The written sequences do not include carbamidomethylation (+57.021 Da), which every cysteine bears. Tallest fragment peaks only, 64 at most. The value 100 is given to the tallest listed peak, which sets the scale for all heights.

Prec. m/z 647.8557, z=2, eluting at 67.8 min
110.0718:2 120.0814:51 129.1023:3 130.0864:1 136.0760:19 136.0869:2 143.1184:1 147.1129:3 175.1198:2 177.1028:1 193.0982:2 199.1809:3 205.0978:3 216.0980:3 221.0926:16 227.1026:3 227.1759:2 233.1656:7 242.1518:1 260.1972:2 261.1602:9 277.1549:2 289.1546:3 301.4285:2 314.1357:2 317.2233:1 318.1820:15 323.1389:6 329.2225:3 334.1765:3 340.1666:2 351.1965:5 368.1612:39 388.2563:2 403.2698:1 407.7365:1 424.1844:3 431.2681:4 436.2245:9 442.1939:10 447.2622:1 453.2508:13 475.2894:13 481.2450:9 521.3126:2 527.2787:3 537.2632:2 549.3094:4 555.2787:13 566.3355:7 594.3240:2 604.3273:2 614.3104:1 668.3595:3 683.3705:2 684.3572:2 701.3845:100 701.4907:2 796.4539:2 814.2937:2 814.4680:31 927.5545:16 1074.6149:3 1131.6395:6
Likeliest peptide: YGFLLPESQIK
Match confidence: 0.99
Theoretical neutral mass: 1293.6969 Da
Precursor error: -0.0 ppm
Explained intensity: 88%
Bond coverage: 10 of 10
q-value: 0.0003
Precursor neutral mass: 1293.697 Da
Order not fixed by the main ion series: none
Matched peaks:
110.0718 2 none
120.0814 51 Imm-F
129.1023 3 y1-H2O
130.0864 1 y1-NH3
136.0760 19 Imm-Y
136.0869 2 none
143.1184 1 none
147.1129 3 y1
175.1198 2 none
177.1028 1 internal GF-CO
193.0982 2 a2
199.1809 3 internal LL-CO
205.0978 3 internal GF
216.0980 3 internal SQ
221.0926 16 b2
227.1026 3 internal PE
227.1759 2 internal LL
233.1656 7 internal FL-CO
242.1518 1 internal QI
260.1972 2 y2
261.1602 9 internal FL
277.1549 2 none
289.1546 3 none
301.4285 2 none
314.1357 2 internal PES
317.2233 1 none
318.1820 15 internal GFL
323.1389 6 none
329.2225 3 none
334.1765 3 none
340.1666 2 a3
351.1965 5 y6(2+)
368.1612 39 b3
388.2563 2 y3
403.2698 1 none
407.7365 1 y7(2+)
424.1844 3 none
431.2681 4 internal GFLL
436.2245 9 none
442.1939 10 internal PESQ
447.2622 1 none
453.2508 13 a4
475.2894 13 y4
481.2450 9 b4
521.3126 2 none
527.2787 3 none
537.2632 2 none
549.3094 4 none
555.2787 13 internal PESQI
566.3355 7 a5
594.3240 2 b5
604.3273 2 y5
614.3104 1 none
668.3595 3 none
683.3705 2 y6-H2O
684.3572 2 y6-NH3
701.3845 100 y6
701.4907 2 none
796.4539 2 y7-H2O
814.2937 2 none
814.4680 31 y7
927.5545 16 y8
1074.6149 3 y9
1131.6395 6 y10

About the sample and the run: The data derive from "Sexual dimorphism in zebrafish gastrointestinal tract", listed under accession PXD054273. The biological source of the sample is Danio rerio. Sample details: material: gastrointestinal tract. Digestion enzyme: trypsin. Spectra from Q Exactive HF, fragmentation method HCD.